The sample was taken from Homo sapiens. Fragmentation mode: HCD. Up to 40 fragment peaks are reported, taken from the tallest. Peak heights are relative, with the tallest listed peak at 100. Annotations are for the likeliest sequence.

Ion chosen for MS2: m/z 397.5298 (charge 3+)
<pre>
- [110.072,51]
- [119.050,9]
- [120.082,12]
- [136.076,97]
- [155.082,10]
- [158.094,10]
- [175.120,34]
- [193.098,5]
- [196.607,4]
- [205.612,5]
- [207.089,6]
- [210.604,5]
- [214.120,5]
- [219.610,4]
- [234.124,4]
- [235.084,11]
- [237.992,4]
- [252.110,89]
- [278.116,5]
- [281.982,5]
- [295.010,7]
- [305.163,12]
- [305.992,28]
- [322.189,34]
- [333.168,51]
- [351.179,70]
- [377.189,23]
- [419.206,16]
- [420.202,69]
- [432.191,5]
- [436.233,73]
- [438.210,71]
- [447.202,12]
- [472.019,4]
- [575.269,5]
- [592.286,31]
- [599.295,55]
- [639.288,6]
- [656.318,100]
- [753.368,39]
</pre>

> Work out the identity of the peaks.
[(110.07, "imm(H)"), (120.08, "imm(F)"), (136.08, "imm(Y)"), (155.08, "int(PG)"), (158.09, "y1-NH3"), (175.12, "y1"), (210.60, "b4-H2O²⁺"), (214.12, "int(NV)"), (219.61, "b4²⁺"), (235.08, "b2-NH3"), (252.11, "b2"), (278.12, "int(YN)"), (305.16, "y2-NH3"), (322.19, "y2"), (333.17, "b3-H2O"), (351.18, "b3"), (377.19, "y6²⁺"), (419.21, "y3-NH3"), (420.20, "b4-H2O"), (432.19, "int(PGYN)"), (436.23, "y3"), (438.21, "b4"), (592.29, "b6"), (599.30, "y4"), (639.29, "y5-NH3"), (656.32, "y5"), (753.37, "y6")]

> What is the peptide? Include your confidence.
HNVSPGYNFR (confidence 99%)

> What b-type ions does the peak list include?
b2, b3, b4 and b6.